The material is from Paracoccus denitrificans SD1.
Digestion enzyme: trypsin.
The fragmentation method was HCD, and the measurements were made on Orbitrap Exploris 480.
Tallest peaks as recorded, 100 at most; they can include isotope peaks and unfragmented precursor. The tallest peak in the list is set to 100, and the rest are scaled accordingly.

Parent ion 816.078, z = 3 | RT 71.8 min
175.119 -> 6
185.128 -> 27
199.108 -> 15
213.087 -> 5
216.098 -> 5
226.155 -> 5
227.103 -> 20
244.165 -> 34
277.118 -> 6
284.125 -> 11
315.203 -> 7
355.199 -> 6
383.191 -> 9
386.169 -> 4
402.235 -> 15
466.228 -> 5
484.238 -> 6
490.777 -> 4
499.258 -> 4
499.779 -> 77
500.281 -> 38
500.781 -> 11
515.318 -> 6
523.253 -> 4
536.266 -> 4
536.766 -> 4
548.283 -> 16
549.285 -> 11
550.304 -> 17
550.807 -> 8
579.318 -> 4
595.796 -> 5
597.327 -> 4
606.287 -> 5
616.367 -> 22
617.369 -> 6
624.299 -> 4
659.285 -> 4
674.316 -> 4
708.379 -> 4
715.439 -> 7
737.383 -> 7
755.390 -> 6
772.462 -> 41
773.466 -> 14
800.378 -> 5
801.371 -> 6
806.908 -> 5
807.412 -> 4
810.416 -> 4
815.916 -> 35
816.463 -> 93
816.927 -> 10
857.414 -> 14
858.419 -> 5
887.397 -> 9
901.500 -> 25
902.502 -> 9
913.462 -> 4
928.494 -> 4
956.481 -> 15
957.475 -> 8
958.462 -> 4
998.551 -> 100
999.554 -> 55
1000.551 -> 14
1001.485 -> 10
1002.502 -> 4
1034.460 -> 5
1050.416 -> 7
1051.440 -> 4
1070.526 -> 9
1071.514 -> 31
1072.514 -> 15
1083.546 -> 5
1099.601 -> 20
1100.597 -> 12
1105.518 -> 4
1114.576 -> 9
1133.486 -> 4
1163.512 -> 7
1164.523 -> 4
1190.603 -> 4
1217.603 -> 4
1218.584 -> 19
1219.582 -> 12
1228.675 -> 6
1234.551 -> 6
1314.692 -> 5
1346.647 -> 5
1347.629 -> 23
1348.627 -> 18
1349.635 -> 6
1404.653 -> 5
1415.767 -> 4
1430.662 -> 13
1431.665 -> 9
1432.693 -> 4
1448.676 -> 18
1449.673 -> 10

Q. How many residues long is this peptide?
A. Residues: 23.

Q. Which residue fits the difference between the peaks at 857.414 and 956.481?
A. The gap comes to 99.067. The residue that fits is valine (V), residue mass 99.068.

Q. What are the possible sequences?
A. LALGYSHDVN[Deamidated]FETPEGVTISAPK
How sure: firm

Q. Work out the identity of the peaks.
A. y10 (998.551), y10++ (499.779), y10 isotope (999.554), y8 (772.462), y10++ isotope (500.281), y2 (244.165), b10 (1071.514), b2 (185.128), y9 (901.500), b12 (1347.629), y6 (616.367), y11 (1099.601), internal-PE (227.103), b11 (1218.584), b12 isotope (1348.627), b13 (1448.676), y11++ (550.304), b9 (956.481), b10 isotope (1072.514), internal-TP (199.108), y4 (402.235), y8 isotope (773.466), b8 (857.414), y10 2nd isotope (1000.551), b13-H2O (1430.662), y11 isotope (1100.597), b11 isotope (1219.582), internal-PEG (284.125), y10++ 2nd isotope (500.781), b13 isotope (1449.673), y9 isotope (902.502), internal-PEGV (383.191), b13-H2O isotope (1431.665), y11++ isotope (550.807), y7 (715.439), y3 (315.203), y6 isotope (617.369), internal-PEGVT (484.238), b12 2nd isotope (1349.635), internal-FE (277.118), y5 (515.318), b8 isotope (858.419), y2-H2O (226.155), b10++ (536.266), y10-H2O++ (490.777), a9 (928.494), b10++ isotope (536.766), internal-PEGVTI (597.327), b12++ (674.316)

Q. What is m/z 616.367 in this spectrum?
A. The m/z 616.367 peak is y6, meaning the last 6 residues (TISAPK), charge 1+.

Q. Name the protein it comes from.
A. Large ribosomal subunit protein uL6 (rplF, A1B042), residues 105 to 127.